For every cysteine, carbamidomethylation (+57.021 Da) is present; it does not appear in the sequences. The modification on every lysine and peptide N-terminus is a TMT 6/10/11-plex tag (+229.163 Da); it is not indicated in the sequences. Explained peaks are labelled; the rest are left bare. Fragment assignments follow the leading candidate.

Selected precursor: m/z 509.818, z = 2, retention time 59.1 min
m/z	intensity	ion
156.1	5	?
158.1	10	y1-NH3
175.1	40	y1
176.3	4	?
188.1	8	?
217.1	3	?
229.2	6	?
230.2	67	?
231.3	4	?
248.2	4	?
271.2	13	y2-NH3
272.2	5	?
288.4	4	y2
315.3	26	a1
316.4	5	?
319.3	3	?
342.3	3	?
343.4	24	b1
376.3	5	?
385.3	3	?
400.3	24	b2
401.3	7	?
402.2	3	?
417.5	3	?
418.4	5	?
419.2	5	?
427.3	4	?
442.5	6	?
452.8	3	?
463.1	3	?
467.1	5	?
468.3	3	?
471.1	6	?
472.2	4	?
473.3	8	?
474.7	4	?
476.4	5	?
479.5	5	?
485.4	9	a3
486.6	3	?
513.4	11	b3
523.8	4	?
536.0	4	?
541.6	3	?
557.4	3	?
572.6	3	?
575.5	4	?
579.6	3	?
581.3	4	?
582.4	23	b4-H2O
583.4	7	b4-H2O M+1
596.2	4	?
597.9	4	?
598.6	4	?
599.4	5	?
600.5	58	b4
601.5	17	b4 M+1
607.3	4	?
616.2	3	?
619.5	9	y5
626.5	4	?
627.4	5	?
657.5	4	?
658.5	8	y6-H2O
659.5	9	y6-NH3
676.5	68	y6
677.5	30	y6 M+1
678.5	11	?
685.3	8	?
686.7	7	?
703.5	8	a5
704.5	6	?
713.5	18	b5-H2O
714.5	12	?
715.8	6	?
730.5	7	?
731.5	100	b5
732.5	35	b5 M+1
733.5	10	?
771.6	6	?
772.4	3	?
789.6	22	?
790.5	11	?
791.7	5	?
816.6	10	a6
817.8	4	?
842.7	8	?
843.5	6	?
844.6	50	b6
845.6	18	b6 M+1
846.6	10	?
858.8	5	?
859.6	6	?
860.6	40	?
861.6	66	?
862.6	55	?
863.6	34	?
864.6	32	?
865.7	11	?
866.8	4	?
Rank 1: IGLSMIR
Probability correct: 98%
Share of listed intensity explained: 49% | Cleavages seen: 6 of 6 | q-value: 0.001 | Observed mass: 1017.621 Da | Order not shown by the fragments: none

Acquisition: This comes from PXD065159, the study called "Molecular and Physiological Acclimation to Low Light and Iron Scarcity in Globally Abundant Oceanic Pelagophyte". The sample was obtained from Pelagomonas calceolata. Cell pellets lysed, proteins reduced, alkylated, trypsin digested, C18 desalted, TMT10plex labelled with pooled reference channels, five sets fractionated by high-pH C18 and analysed on an LTQ Orbitrap Velos. Proteins were digested with trypsin. Instrument: LTQ Orbitrap Velos; fragmentation: CID. Fragment tolerance: 0.5 m/z.